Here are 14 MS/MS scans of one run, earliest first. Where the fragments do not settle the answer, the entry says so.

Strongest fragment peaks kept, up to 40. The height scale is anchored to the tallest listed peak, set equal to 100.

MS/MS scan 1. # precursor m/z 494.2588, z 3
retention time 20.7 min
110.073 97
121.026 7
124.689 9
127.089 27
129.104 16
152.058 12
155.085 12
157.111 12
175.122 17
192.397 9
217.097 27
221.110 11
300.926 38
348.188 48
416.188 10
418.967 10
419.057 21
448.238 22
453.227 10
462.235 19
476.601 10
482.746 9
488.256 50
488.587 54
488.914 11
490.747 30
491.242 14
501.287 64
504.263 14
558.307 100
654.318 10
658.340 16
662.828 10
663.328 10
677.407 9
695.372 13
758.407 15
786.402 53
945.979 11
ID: RP(+15.99)YAPGQHGPTQR (confidence 40%) or RPYAP(+15.99)GQHGPTQR (confidence 10%)
Localization is not certain.
Peak identities, taking the likeliest candidate:
  110.07 Imm-H
  127.09 int(PG-CO)
  155.09 int(PG)
  157.11 y(1)-H2O
  175.12 y(1)
  348.19 y(6)++
  453.23 b(8)-H2O++
  462.24 b(8)++
  488.26 precursor-H2O+++
  488.59 precursor-NH3+++
  490.75 b(9)++
  501.29 y(4)
  504.26 b(4)
  558.31 y(5)
  654.32 y(12)-NH3++
  658.34 b(6)
  662.83 y(12)++
  663.33 y(12)++ isotope
  695.37 y(6)
  758.41 a(7)
  786.40 b(7)

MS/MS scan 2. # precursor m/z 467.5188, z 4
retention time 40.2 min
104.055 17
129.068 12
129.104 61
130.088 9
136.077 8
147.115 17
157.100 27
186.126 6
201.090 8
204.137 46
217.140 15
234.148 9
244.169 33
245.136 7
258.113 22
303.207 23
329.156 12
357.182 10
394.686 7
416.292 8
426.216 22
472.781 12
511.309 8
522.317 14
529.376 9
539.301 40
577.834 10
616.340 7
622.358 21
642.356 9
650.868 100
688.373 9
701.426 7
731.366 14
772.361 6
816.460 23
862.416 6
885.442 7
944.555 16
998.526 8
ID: LKENLTTYKEDALLSK picked at isotope +1 (confidence 25%) or KTVPTTFEFTDIAGIVK (confidence 15%)
More than one sequence is compatible with the scan.
Peak identities, taking the likeliest candidate:
  130.09 y(1)-NH3
  136.08 Imm-Y
  147.12 y(1)
  234.15 y(2)

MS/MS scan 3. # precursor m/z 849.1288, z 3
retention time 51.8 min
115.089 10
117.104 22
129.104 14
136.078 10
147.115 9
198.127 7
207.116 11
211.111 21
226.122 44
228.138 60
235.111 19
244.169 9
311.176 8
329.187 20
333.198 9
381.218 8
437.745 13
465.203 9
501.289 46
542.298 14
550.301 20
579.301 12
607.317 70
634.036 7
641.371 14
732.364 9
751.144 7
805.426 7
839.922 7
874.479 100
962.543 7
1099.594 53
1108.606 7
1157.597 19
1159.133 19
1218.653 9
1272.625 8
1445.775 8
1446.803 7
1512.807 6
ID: VQTYEAIVKGENLPQPGIPESFK picked at isotope +1 (confidence 90%)
Share of listed intensity explained: 73%; Taxon: Brochothrix thermosphacta; Order not shown by the fragments: V1-Q2, Y4-E5, A6-I7, V8-E11, N12-L13, P14-Q15, P16-I18, P19-E20, S21-F22
Peak identities:
  129.10 y(1)-H2O
  136.08 Imm-Y
  147.12 y(1)
  198.13 int(PQ-CO)
  207.12 int(SF-CO)
  211.11 b(2)-NH3
  226.12 int(PQ)
  228.14 b(2)
  235.11 int(SF)
  311.18 b(3)-H2O
  329.19 b(3)
  381.22 y(3)
  437.75 y(8)++
  465.20 int(TYEA)
  550.30 y(10)++
  607.32 y(5)
  805.43 b(7)
  874.48 y(8)
  962.54 y(18)++
  1099.59 y(10)
  1108.61 y(20)++
  1159.13 y(21)++
  1218.65 b(11)
  1445.78 b(13)

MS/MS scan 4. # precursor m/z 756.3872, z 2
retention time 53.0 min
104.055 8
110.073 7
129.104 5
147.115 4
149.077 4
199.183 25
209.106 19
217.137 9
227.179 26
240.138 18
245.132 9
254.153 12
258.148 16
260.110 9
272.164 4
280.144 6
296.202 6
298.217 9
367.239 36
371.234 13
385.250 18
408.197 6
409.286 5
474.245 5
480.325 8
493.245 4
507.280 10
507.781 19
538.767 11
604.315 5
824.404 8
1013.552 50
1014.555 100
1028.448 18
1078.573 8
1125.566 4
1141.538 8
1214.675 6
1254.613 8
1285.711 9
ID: GSILIN(+0.98)GTDFTNMK (confidence 80%)
Peak identities:
  104.06 Imm-M
  129.10 y(1)-H2O
  147.12 y(1)
  240.14 b(3)-H2O
  258.15 b(3)
  371.23 b(4)
  493.25 y(4)
  1028.45 y(9)
  1141.54 y(10)
  1254.61 y(11)

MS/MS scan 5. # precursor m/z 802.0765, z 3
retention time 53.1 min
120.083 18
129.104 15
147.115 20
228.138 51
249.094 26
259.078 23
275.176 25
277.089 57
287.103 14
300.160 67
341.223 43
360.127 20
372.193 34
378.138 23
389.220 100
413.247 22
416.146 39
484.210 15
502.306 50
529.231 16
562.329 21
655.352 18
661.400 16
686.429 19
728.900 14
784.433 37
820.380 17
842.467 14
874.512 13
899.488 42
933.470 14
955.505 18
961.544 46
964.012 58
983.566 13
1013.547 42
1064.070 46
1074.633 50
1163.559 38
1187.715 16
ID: M(+15.99)ETVENNINILVVDDEDRIR picked at isotope +1 (confidence 90%)
Share of listed intensity explained: 35%; Taxon: Brochothrix thermosphacta; Order not shown by the fragments: M1-E2, N7-I8, N9-R20
Peak identities:
  249.09 a(2)
  259.08 b(2)-H2O
  277.09 b(2)
  341.22 int(INI)
  360.13 b(3)-H2O
  378.14 b(3)
  728.90 y(12)++
  842.47 y(14)++
  899.49 y(15)++
  955.51 y(16)-NH3++
  964.01 y(16)++
  1013.55 y(17)++
  1064.07 y(18)++

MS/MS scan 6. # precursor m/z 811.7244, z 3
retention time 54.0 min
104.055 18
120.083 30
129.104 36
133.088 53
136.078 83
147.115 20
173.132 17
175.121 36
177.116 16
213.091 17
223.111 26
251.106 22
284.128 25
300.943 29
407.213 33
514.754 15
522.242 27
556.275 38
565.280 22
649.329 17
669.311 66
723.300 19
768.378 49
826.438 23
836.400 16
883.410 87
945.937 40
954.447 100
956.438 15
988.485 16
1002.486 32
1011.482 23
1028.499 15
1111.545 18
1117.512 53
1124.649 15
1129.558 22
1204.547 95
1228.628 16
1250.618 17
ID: IPGKSDEVSDTVSYADVFDTMR picked at isotope +1 (confidence 99%)
Share of listed intensity explained: 71%; Taxon: Brochothrix thermosphacta; Order not shown by the fragments: I1-V8, S9-D10, T20-M21
Peak identities:
  104.06 Imm-M
  120.08 Imm-F
  136.08 Imm-Y
  175.12 y(1)
  223.11 int(SY-CO)
  251.11 int(SY)
  407.21 y(3)
  514.75 b(10)++
  522.24 y(4)
  556.28 b(11)-H2O++
  565.28 b(11)++
  649.33 b(13)-H2O++
  669.31 y(5)
  768.38 y(6)
  826.44 b(8)
  883.41 y(7)
  954.45 y(8)
  1011.48 b(10)-NH3
  1028.50 b(10)
  1111.55 b(11)-H2O
  1117.51 y(9)
  1129.56 b(11)
  1204.55 y(10)
  1228.63 b(12)

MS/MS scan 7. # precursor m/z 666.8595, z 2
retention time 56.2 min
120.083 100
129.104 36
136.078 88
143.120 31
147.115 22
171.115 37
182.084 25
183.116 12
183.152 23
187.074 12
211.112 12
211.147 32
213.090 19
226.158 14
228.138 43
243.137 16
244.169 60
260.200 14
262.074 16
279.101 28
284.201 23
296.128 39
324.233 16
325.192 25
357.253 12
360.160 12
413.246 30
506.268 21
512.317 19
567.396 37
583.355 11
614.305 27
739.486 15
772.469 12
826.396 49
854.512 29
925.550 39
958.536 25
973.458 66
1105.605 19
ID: AVIEVAENPLNY picked at isotope +1 (confidence 99%)
Share of listed intensity explained: 32%; Taxon: Brochothrix thermosphacta; Order not shown by the fragments: A1-V2, E7-N8, P9-L10
Peak identities:
  136.08 Imm-Y
  143.12 a(2)
  171.12 b(2)
  182.08 y(1)
  279.10 y(2)-NH3
  284.20 b(3)
  296.13 y(2)
  325.19 int(NPL)
  413.25 b(4)
  506.27 y(4)
  512.32 b(5)
  583.36 b(6)

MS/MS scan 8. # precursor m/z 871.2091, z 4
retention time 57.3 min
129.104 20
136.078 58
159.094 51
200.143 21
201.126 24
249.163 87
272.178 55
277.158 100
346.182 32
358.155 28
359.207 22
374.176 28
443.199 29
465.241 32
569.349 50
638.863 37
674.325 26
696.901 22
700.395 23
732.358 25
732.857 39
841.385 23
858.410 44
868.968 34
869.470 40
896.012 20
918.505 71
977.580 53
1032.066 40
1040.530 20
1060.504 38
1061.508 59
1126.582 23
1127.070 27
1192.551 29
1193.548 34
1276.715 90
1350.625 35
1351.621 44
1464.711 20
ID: WLTDNEVPFESVNIVENTPTASELKEVYKK picked at isotope +2 (confidence 60%)
Peak identities:
  129.10 y(1)-H2O
  136.08 Imm-Y
  159.09 Imm-W
  272.18 a(2)
  374.18 int(PFE)
  674.33 int(PFESVN)
  696.90 y(12)++
  841.39 b(7)-NH3
  858.41 b(7)
  868.97 y(15)++
  869.47 y(15)++ isotope
  918.51 y(16)++
  1032.07 y(18)++

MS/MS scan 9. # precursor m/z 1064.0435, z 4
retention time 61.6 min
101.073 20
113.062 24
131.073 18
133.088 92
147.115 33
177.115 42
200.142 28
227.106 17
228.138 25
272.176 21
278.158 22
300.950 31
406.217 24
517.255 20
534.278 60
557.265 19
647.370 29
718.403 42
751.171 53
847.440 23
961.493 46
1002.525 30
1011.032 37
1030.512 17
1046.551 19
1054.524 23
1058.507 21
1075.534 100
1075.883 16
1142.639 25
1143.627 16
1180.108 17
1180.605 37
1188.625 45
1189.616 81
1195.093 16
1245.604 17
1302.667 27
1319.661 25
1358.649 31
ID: QVTLSDVYHEADIISLHVPQMPETTQMINNEAIQQMK picked at isotope +1 (confidence 85%)
Share of listed intensity explained: 58%; Taxon: Brochothrix thermosphacta; Order not shown by the fragments: Q1-V2, T3-D12, I13-V18, P19-Q26
Peak identities:
  101.07 a(1)
  147.12 y(1)
  200.14 a(2)
  227.11 int(PE)
  228.14 b(2)
  278.16 y(2)
  406.22 y(3)
  517.26 y(4)-NH3
  534.28 y(4)
  557.27 int(PETTQ)
  647.37 y(5)
  718.40 y(6)
  847.44 y(7)
  961.49 y(8)
  1002.53 b(18)-NH3++
  1011.03 b(18)++
  1058.51 y(9)-NH3
  1075.53 y(9)
  1180.11 b(21)-H2O++
  1180.61 b(21)-NH3++
  1188.63 y(10)
  1319.66 y(11)
  1358.65 b(12)

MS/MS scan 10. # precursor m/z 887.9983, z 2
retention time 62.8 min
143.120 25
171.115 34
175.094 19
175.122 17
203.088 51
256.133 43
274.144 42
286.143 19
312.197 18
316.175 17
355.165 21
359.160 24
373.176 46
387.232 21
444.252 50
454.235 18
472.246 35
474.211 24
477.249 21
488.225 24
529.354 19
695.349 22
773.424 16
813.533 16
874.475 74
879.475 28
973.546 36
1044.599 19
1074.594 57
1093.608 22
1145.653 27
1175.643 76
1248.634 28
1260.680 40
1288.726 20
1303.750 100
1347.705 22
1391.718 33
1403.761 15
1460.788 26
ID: GLSDVPITIAIFAQN(+0.98)SK (confidence 55%) or GLSDVPITIAIFAQ(+0.98)NSK (confidence 15%)
Localization is not certain.
Peak identities, taking the likeliest candidate:
  143.12 a(2)
  171.12 b(2)
  312.20 int(PIT)
  355.17 b(4)-H2O
  373.18 b(4)
  444.25 a(5)
  454.24 b(5)-H2O
  472.25 b(5)
  695.35 y(6)
  879.48 y(8)
  1093.61 y(10)
  1303.75 y(12)

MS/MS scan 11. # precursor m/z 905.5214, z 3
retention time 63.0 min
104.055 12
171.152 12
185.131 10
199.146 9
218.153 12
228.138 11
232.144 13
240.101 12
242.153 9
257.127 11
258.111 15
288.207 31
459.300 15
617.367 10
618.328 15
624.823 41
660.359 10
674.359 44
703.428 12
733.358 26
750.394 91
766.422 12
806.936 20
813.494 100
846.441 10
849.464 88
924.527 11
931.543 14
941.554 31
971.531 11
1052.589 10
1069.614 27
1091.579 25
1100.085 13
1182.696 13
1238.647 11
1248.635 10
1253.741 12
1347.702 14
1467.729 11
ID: EQQLEQHIIEVIALQQPVTLDLR picked at isotope +1 (confidence 90%)
Share of listed intensity explained: 49%; Taxon: Brochothrix thermosphacta; Order not shown by the fragments: E1-Q2, Q3-E10, P17-V18, T19-D21, L22-R23
Peak identities:
  185.13 int(IA)
  240.10 b(2)-H2O
  242.15 int(QL)
  257.13 int(QQ)
  258.11 b(2)
  288.21 y(2)
  617.37 y(5)
  624.82 b(10)++
  674.36 b(11)++
  766.42 b(13)++
  813.49 y(7)
  924.53 y(8)-NH3
  941.55 y(8)
  1052.59 y(9)-NH3
  1069.61 y(9)
  1182.70 y(10)
  1248.64 b(10)
  1253.74 y(11)
  1347.70 b(11)

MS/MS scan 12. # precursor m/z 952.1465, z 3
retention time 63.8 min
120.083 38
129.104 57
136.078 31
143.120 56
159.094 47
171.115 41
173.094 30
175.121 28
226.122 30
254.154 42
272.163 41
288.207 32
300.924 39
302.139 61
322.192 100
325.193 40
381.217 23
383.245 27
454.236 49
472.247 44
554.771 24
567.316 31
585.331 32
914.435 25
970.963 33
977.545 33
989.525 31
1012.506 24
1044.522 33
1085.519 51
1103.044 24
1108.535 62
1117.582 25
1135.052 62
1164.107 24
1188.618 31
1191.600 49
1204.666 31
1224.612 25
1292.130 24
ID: GLTAEIVTEISNMKEEPQWM(+15.99)LDFR picked at isotope +1 (confidence 80%) or GLTAEIVTEISNMKEEPQW(+15.99)MLDFR picked at isotope +1 (confidence 10%)
Localization is not certain.
Taxon: Brochothrix thermosphacta
Peak identities, taking the likeliest candidate:
  120.08 Imm-F
  143.12 a(2)
  159.09 Imm-W
  171.12 b(2)
  173.09 int(TA)
  175.12 y(1)
  226.12 int(PQ)
  254.15 b(3)-H2O
  272.16 b(3)
  302.14 int(TAE)
  322.19 y(2)
  325.19 b(4)-H2O
  454.24 b(5)-H2O
  472.25 b(5)
  554.77 y(8)++
  567.32 b(6)-H2O
  585.33 b(6)
  1085.52 y(17)++
  1108.54 y(8)
  1135.05 y(18)++
  1191.60 y(19)++

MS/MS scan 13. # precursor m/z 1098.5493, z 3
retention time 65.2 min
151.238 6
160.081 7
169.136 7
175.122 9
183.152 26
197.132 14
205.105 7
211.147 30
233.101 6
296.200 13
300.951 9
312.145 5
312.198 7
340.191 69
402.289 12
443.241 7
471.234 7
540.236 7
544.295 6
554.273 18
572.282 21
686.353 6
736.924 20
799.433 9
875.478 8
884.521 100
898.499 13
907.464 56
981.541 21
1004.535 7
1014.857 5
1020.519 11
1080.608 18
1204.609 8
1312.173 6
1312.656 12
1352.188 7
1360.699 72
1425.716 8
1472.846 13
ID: MTPLEPPTEDQAFSSQLTQSVEQVMDKVR picked at isotope +2 (confidence 55%)
Peak identities:
  175.12 y(1)
  205.11 a(2)
  233.10 b(2)
  312.15 b(3)-H2O
  402.29 y(3)
  443.24 b(4)
  554.27 b(5)-H2O
  572.28 b(5)
  875.48 y(7)
  1004.54 y(8)
  1020.52 y(27)+++
  1204.61 y(21)-NH3++
  1312.17 y(23)++
  1352.19 y(24)-NH3++
  1360.70 y(24)++

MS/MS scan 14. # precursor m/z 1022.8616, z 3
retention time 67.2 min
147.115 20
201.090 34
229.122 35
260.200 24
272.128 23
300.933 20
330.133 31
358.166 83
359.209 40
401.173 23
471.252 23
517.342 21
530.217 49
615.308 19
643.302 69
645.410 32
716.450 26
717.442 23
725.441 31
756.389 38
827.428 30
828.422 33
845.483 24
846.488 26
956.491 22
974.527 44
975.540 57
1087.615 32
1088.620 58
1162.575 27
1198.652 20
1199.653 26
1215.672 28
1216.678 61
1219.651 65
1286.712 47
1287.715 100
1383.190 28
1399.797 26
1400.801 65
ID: none found

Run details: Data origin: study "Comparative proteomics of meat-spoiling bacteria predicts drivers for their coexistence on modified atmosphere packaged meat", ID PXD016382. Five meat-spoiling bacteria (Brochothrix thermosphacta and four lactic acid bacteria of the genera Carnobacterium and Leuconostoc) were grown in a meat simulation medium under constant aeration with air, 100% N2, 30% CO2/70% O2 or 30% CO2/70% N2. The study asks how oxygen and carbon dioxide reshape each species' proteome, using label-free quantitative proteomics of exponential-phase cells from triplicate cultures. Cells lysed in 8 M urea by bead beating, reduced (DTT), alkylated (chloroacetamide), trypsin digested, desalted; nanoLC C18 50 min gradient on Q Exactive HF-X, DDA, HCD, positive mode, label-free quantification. Recorded for this sample: material: bacterial cells; medium: meat simulation medium; time: exponential growth phase. Proteins were cut into peptides with trypsin. Tandem mass spectra were obtained on Q Exactive HF-X by means of HCD fragmentation.